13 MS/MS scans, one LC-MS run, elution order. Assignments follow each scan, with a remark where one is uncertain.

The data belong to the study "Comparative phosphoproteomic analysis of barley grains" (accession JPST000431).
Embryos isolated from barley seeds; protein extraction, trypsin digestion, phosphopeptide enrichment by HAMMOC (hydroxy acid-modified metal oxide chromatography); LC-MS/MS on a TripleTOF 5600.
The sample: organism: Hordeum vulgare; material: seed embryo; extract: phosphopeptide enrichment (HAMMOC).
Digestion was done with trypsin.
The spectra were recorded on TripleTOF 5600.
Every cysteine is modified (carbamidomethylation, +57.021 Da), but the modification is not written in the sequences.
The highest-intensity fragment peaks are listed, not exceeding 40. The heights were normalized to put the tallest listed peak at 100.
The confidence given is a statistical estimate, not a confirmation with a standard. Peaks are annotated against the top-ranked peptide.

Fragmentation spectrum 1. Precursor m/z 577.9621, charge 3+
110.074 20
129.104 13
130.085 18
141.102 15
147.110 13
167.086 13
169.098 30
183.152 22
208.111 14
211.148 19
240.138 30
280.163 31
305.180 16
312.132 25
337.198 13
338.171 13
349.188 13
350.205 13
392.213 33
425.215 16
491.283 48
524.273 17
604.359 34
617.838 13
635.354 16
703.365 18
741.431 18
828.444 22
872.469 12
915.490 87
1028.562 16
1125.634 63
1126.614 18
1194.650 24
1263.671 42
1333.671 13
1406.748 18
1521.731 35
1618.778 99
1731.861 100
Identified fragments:
mz,ion
147.11,y1 +K
305.18,y3 +SA
392.21,y4 +S
491.28,y5 +V
604.36,y6 +L
741.43,y7 +H
828.44,y8 +S
915.49,y9 +S
1028.56,y10 +L
1125.63,y11 +P
1521.73,y15
1618.78,y16 +P
130.09,y1-NH3
1194.65,y12-H3PO4
183.15,a2
1731.86,precursor
141.10,internal-PA-CO
169.10,internal-PA
425.22,internal-LSSH
635.35,internal-PLSSHL
110.07,imm(H)
Sequences that fit:
1. LPAASS[Phospho]PLSSHLVSSAK | likely, 75%
2. LPAAS[Phospho]SPLSSHLVSSAK | unlikely, 20%

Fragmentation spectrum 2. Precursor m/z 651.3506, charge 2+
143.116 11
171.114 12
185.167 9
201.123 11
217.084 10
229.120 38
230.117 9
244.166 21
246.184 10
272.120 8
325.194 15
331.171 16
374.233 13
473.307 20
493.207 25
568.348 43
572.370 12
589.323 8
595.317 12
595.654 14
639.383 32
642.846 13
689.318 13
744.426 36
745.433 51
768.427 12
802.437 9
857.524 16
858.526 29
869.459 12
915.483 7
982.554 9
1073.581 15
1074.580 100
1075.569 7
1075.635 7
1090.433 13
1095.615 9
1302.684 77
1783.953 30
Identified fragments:
mz,ion
246.18,y2 +VK
374.23,y4 +GA
473.31,y5 +V
572.37,y6 +V
744.43,y8 +GD
857.52,y9 +I
1073.58,y11 +SE
229.12,b2 +VE
201.12,a2
642.85,precursor-NH3++
Sequences that fit:
1. VESEIGDVVGAVK | confident, 99%
Explained intensity: 23% | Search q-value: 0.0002 | Stretches of unproven order: V1-E2, S3-E4, G6-D7, G10-A11, V12-K13
Apparently also in the isolation window: VAPEEHPVLLTEAPLNPK [z=3] - b2 171.11, y2 244.17, y5 568.35, y6 639.38, y7 768.43, y9 982.55, y16 1783.95

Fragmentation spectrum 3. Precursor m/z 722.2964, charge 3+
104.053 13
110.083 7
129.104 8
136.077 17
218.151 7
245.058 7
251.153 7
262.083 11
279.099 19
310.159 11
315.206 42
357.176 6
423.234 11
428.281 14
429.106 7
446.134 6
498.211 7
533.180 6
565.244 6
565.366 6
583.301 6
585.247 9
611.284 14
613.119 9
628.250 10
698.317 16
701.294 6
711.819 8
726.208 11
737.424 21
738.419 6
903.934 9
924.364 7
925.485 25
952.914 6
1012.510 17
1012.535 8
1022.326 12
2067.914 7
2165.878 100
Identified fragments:
mz,ion
218.15,y2 +AK
315.21,y3 +P
428.28,y4 +L
737.42,y7 +TAH
925.49,y9 +GM
1012.54,y10 +S
262.08,b2 +M[Oxidation]N
1022.33,b8
245.06,b2-NH3
446.13,b4-H3PO4
726.21,b6-H2O
423.23,internal-TAHL
104.05,imm(M)
136.08,imm(Y)
Sequences that fit:
1. M[Oxidation]NS[Phospho]DSIYDMSGMTAHLPAK | possible, 60%
2. M[Oxidation]NSDS[Phospho]IYDMSGMTAHLPAK | unlikely, 20%
3. M[Oxidation]NSDSIY[Phospho]DMSGMTAHLPAK | unlikely, 15%

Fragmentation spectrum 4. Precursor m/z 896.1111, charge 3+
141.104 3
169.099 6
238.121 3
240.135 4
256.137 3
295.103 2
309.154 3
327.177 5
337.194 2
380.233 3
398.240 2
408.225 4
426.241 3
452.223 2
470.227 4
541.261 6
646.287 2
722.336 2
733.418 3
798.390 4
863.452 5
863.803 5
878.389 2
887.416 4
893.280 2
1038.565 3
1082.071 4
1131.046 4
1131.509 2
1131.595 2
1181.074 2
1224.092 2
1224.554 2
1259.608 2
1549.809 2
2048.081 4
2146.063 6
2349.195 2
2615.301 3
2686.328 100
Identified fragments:
mz,ion
733.42,y7
1038.57,y10 +PAH
2146.06,y19
1131.05,y20++ +D
1224.09,y22++ +SV
1259.61,y23++ +A
2615.30,y24 +P
169.10,b2 +AP
240.14,b3 +A
426.24,b5 +SV
541.26,b6 +D
2048.08,y19-H3PO4
1082.07,y20-H3PO4++
1131.60,y21-H3PO4++
2349.20,y22-H3PO4
309.15,b4-H2O
408.23,b5-H2O
141.10,a2
398.24,a5
863.45,precursor-H3PO4+++
2686.33,precursor
470.23,internal-PASVD
Sequences that fit:
1. APASVDPILENAFRS[Phospho]PAHGESTLVK | probable, 90%
Explained intensity: 79% | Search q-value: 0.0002 | Stretches of unproven order: S4-V5, P7-S15, P16-H18, G19-K25

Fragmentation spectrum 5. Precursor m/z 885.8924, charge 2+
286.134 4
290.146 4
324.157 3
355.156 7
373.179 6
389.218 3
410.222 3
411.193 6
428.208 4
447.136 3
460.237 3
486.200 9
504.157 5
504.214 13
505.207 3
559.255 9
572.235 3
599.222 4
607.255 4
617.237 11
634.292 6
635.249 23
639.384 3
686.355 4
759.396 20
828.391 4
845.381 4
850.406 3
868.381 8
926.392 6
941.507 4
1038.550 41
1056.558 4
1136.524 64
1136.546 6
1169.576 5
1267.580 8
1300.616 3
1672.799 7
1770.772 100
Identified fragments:
mz,ion
290.15,y2 +DR
389.22,y3 +V
759.40,y7
926.39,y8 +S[Phospho]
1136.52,y10 +PL
1267.58,y11 +M
634.29,y11++
828.39,y15++
286.13,b3 +DLG
373.18,b4 +S
504.21,b5 +M
635.25,b6 +M
845.38,b8 +PL
941.51,y9-H3PO4
1038.55,y10-H3PO4
1169.58,y11-H3PO4
1300.62,y12-H3PO4
355.16,b4-H2O
486.20,b5-H2O
617.24,b6-H2O
607.26,a6
1770.77,precursor
Sequences that fit:
1. DLGSMMPLS[Phospho]PTTAVDR | confident, 99%
Explained intensity: 81% | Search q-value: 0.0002 | Stretches of unproven order: L2-G3, P7-L8, P10-A13, D15-R16

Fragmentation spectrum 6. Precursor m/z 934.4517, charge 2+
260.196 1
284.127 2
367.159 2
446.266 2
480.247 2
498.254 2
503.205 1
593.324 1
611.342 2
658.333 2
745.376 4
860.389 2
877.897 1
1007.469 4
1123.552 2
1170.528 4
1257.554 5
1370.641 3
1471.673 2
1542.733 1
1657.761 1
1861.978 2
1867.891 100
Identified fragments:
mz,ion
260.20,y2 +LK
446.27,y4 +GE
658.33,y6 +PD
745.38,y7 +S
860.39,y8 +D
1007.47,y9 +F
1170.53,y10 +Y
1257.55,y11 +S
1370.64,y12 +L
1471.67,y13 +T
1542.73,y14 +A
1657.76,y15 +D
877.90,y16++ +P
498.25,b5
611.34,b6 +L
1123.55,b10
480.25,b5-H2O
593.32,b6-H2O
1867.89,precursor
Sequences that fit:
1. LPDATLSYFDSPDGELK | confident, 99%
Explained intensity: 95% | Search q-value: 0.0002 | Stretches of unproven order: P12-D13, G14-E15, L16-K17

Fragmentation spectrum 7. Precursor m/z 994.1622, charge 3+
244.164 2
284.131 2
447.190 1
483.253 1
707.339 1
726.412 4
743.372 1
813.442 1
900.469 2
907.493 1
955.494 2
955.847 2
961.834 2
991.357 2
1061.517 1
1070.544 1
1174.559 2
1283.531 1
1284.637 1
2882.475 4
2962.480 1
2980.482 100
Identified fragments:
mz,ion
244.16,y2 +PK
726.41,y6
813.44,y7 +S
900.47,y8 +S
1283.53,y11 +DTS[Phospho]
707.34,b6
743.37,b13++
1070.54,y10-H3PO4
1284.64,y12-H3PO4
Sequences that fit:
1. LPADYFPDRVPITIVDTS[Phospho]SSPEQKPK | possible, 55%
2. LPADYFPDRVPITIVDT[Phospho]SSSPEQKPK | unlikely, 30%

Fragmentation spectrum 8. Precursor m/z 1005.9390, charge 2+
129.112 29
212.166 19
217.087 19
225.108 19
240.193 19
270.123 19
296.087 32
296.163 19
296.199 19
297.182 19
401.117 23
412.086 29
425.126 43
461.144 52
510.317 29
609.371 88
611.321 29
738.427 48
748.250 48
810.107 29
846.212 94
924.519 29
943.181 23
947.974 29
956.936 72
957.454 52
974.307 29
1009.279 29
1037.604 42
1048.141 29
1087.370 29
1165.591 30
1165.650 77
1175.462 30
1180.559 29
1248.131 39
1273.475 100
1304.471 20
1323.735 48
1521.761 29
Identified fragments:
mz,ion
974.31,y8
1087.37,y9 +L
1273.48,y10 +W
510.32,b5
609.37,b6 +V
738.43,b7 +E
924.52,b8 +W
1037.60,b9 +L
1165.65,b10 +Q
1323.74,b12 +SA
461.14,y4-H3PO4
748.25,y7-H3PO4
1175.46,y10-H3PO4
1521.76,b14-H3PO4
956.94,precursor-H3PO4++
296.20,internal-PVV
611.32,internal-PVVEW
Sequences that fit:
1. NAKPVVEWLQSAES[Phospho]DEE | probable, 85%
Explained intensity: 54% | Stretches of unproven order: N1-V5, S11-A12, E13-E17

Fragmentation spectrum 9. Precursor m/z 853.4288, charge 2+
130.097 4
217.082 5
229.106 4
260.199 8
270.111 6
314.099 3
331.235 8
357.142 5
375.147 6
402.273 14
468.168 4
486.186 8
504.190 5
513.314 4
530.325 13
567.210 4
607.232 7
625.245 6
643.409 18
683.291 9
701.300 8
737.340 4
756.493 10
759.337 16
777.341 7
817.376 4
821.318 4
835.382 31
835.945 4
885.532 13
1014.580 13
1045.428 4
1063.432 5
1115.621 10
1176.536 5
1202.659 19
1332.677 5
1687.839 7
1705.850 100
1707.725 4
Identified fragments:
mz,ion
260.20,y2 +LK
331.24,y3 +A
402.27,y4 +A
530.33,y5 +Q
643.41,y6 +L
756.49,y7 +I
885.53,y8 +E
1014.58,y9 +E
1115.62,y10 +T
1202.66,y11 +S
375.15,b4
504.19,b5 +E
821.32,b8 +STE
1063.43,b10 +EI
1176.54,b11 +L
270.11,b3-H2O
357.14,b4-H2O
486.19,b5-H2O
1045.43,b10-H2O
217.08,internal-TD
Sequences that fit:
1. ATDSESTEEILQAALK | confident, 99%
Explained intensity: 43% | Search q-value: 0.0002 | Stretches of unproven order: A1-S4, L15-K16

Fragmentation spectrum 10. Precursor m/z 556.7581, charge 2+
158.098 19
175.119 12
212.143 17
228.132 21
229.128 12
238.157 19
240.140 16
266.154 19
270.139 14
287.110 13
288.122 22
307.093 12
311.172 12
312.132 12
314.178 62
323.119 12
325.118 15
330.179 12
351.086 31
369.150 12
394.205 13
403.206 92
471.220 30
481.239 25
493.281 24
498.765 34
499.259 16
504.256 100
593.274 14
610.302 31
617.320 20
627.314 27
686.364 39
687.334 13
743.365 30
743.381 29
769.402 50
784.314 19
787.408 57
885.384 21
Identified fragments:
mz,ion
175.12,y1 +R
403.21,y4 +GGN
504.26,y5 +T
885.38,y8 +TS[Phospho]L
228.13,b3 +GAV
686.36,y7-H3PO4
787.41,y8-H3PO4
394.21,y8-H3PO4++
311.17,b4-H2O
Sequences that fit:
1. GAVTS[Phospho]LTGGNR | confident, 98%
Explained intensity: 35% | Stretches of unproven order: G1-V3, T4-L6, G8-N10

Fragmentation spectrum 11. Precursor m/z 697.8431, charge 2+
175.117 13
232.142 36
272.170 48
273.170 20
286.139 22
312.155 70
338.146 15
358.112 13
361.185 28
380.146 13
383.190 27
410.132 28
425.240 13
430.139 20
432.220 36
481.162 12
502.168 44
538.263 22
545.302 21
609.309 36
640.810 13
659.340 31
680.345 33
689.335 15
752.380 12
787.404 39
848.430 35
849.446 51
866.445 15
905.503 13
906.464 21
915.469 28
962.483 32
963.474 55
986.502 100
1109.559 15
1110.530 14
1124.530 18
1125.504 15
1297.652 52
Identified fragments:
mz,ion
175.12,y1 +R
272.17,y2 +P
538.26,y4 +HE
609.31,y5 +A
680.35,y6 +A
848.43,y8 +PA
962.48,y10 +GG
1109.56,y11 +F
286.14,b3 +LGD
689.34,precursor-NH3++
338.15,internal-AHE
Sequences that fit:
1. LGDFGGPAAAHEPR | confident, 99%
Explained intensity: 25% | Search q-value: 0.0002 | Stretches of unproven order: L1-D3, P7-A8, H11-E12

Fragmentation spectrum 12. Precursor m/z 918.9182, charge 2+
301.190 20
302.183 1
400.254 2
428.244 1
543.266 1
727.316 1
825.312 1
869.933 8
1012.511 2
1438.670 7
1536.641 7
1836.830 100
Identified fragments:
mz,ion
301.19,y3 +PGK
400.25,y4 +V
428.24,b4
825.31,b7 +DS[Phospho]D
1536.64,b14
727.32,b7-H3PO4
1438.67,b14-H3PO4
869.93,precursor-H3PO4++
1836.83,precursor
Sequences that fit:
1. KAEVDS[Phospho]DPESGELVPGK | probable, 90%
Explained intensity: 97% | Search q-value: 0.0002 | Stretches of unproven order: K1-V4, D5-D7, P8-L13, P15-K17

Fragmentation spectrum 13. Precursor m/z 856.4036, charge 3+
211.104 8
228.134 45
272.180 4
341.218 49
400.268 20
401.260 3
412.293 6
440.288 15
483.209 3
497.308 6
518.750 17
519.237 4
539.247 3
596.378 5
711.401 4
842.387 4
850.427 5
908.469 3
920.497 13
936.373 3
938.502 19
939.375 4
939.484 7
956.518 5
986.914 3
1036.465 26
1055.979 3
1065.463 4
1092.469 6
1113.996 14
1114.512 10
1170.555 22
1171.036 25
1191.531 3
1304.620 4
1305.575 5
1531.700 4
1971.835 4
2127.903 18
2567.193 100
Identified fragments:
mz,ion
400.27,y3 +PRK
842.39,y7
1036.47,y9 +PP
518.75,y9++
1971.84,y20
2127.90,y22 +GV
1114.00,y23++ +V
1170.56,y24++ +L
228.13,b2 +VQ
341.22,b3 +L
440.29,b4 +V
497.31,b5 +G
596.38,b6 +V
711.40,b7 +D
956.52,b10 +SSA
1531.70,b17
211.10,b2-NH3
938.50,b10-H2O
939.48,b10-NH3
412.29,a4
2567.19,precursor
Sequences that fit:
1. VQLVGVDSSAAGSASSDPPSSST[Phospho]PRK | possible, 55%
2. VQLVGVDSSAAGSASSDPPSSS[Phospho]TPRK | unlikely, 10%
3. VQLVGVDSSAAGSASSDPPSS[Phospho]STPRK | unlikely, 10%
4. VQLVGVDSSAAGSASSDPPS[Phospho]SSTPRK | unlikely, 10%